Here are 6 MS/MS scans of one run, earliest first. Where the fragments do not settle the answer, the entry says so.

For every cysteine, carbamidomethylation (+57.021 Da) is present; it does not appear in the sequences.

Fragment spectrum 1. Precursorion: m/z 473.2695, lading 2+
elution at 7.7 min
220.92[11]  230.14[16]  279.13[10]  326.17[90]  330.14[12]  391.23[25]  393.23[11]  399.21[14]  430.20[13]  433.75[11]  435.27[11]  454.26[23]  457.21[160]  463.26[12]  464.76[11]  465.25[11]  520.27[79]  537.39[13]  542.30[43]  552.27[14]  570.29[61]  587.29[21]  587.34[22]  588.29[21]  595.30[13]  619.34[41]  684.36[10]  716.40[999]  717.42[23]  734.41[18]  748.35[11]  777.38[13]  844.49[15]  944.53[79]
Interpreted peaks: int. PVE = 326.17; y_3 = 391.23; int. PVEM = 457.21; parent-NH3++ = 464.76; y_4 = 520.27; y_5 = 619.34; y_6 = 716.40; y_7 = 844.49
Rank 1: TKPVEMLK
Estimated confidence: 90%
Monoisotopic mass: 944.5365 Da
Bond coverage: 5 of 7
Observed mass: 944.524 Da

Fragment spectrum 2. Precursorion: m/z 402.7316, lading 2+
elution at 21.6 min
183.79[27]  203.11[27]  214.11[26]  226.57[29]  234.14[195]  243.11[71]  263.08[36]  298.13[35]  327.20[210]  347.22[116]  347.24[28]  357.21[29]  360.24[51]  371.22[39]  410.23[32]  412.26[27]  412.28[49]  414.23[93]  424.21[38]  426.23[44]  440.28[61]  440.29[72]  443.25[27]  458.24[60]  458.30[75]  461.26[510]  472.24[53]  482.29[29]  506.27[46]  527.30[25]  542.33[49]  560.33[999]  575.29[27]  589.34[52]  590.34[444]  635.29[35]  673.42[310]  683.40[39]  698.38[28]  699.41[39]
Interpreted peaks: int. LVN = 327.20; y_3 = 347.22; int. VNIS = 414.23; y_4-H2O = 443.25; b_4 = 458.24; y_4 = 461.26; y_5-H2O = 542.33; y_5 = 560.33; y_6 = 673.42
Rank 1: MLVNISK
Estimated confidence: 80%
Observed mass: 803.449 Da

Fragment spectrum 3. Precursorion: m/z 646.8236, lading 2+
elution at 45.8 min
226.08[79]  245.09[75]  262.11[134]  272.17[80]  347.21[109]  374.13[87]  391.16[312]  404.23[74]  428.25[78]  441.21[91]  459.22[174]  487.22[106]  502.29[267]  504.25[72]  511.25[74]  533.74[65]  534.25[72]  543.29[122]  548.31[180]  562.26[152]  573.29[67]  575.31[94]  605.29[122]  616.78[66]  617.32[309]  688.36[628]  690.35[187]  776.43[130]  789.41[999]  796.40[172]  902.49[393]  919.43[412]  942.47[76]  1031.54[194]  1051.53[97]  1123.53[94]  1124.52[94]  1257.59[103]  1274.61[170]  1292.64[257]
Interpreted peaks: int. FN = 262.11; b_3-NH3 = 374.13; b_3 = 391.16; b_4-NH3 = 487.22; b_4 = 504.25; y_10-H2O++ = 573.29; b_5 = 605.29; y_5 = 617.32; y_6 = 688.36; b_7 = 789.41; y_8 = 902.49; parent = 1292.64
Rank 1: EFNLTAIEEAR
Estimated confidence: 55%
Also possible: EFLNTAIEEAR, 20%
These differ by one swap of neighbours.
Observed mass: 1291.633 Da

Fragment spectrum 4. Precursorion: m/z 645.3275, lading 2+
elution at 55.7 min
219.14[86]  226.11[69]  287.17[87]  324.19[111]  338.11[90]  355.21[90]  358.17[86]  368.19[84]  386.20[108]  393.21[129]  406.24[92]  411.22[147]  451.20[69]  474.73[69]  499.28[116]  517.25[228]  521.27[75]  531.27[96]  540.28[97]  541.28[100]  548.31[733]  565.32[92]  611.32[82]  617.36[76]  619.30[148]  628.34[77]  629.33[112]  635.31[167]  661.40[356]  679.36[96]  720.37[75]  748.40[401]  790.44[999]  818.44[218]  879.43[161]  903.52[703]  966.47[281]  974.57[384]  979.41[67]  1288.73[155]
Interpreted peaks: b_3 = 324.19; b_4-H2O = 393.21; y_3 = 406.24; b_4 = 411.22; y_8-H2O++ = 474.73; y_4 = 521.27; y_9-H2O++ = 531.27; y_9++ = 540.28; y_5 = 635.31; y_6 = 748.40; y_7 = 879.43; y_8 = 966.47
Rank 1: [-17.0265]-QVISMLNDMKK
Estimated confidence: 99%
Monoisotopic mass: 1288.6519 Da
Bond coverage: 7 of 10
Observed mass: 1288.640 Da
Further peaks fit a co-eluting peptide: AAATALEIPLYR/2 at m/z 644.86, with b_5 = 386.20; y_4 = 548.31; y_5 = 661.40; y_6 = 790.44; y_7 = 903.52

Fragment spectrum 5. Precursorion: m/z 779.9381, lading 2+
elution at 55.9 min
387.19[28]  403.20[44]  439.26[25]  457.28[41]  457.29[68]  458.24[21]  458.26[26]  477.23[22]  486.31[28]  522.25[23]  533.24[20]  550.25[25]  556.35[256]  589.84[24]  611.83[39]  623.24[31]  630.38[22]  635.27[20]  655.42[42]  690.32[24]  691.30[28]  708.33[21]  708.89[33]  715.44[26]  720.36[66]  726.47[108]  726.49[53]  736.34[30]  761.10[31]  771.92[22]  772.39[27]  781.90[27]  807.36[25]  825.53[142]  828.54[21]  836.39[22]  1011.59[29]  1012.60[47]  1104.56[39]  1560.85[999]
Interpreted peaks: no assignments
Rank 1: no reliable match
Observed mass: 1557.862 Da

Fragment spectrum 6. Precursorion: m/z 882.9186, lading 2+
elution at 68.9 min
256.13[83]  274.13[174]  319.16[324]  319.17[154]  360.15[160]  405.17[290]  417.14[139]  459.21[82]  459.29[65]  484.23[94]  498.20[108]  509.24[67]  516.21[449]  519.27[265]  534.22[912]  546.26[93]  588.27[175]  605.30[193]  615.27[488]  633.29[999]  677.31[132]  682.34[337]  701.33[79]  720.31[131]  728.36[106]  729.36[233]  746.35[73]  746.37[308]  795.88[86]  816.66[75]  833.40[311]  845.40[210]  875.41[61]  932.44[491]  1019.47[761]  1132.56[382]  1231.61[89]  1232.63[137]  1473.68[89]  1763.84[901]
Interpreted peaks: no assignments
Rank 1: no peptide assigned
Observed mass: 1763.823 Da

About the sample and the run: Enzyme: trypsin.